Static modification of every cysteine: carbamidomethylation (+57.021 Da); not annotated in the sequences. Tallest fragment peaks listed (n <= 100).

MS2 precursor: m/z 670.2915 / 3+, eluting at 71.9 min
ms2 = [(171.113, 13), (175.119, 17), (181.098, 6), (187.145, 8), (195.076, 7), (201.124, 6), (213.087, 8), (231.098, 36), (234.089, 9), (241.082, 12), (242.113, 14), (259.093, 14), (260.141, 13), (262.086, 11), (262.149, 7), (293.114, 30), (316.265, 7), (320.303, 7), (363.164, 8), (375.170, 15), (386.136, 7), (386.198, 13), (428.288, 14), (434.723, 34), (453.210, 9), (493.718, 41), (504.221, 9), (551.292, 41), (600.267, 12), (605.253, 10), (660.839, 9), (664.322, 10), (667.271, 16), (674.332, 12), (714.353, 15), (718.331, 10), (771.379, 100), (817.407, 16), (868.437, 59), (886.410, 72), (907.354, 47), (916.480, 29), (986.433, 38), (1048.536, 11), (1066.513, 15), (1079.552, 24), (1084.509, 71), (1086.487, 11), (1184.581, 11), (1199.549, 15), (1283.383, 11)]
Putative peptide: EEYEMKDPTN(deam)GYYNVR (near certain)
Molecular formula: C87H125N21O32S
Calculated monoisotopic mass: 2007.8520 Da
Error: +0.3 ppm
Matched intensity: 53%
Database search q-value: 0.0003
Protein: Kin of IRRE-like protein 1 (Kirrel1, Q80W68)
Order not fixed by the main ion series: Y3-M5, P8-T9, Y13-V15
Fragment annotation: 771.379 y6, 886.410 y7, 1084.509 y9, 907.354 b7-H2O, 551.292 y4, 231.098 a2, 293.114 internal-EY, 175.119 y1, 1066.513 y9-H2O, 1199.549 y10, 375.170 internal-MKD, 714.353 y5, 259.093 b2, 386.198 y6++, 260.141 internal-MK, 600.267 y10++, 241.082 b2-H2O, 664.322 y11++, 213.087 internal-DP

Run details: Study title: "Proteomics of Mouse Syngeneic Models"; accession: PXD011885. The sample was prepared from Mus musculus. Experimental condition: strain: LLCsr; tumor type: lung cancer; extract: membrane-enriched fraction. Enzyme: trypsin. The mass spectrometer used was Q Exactive, with HCD as the fragmentation method.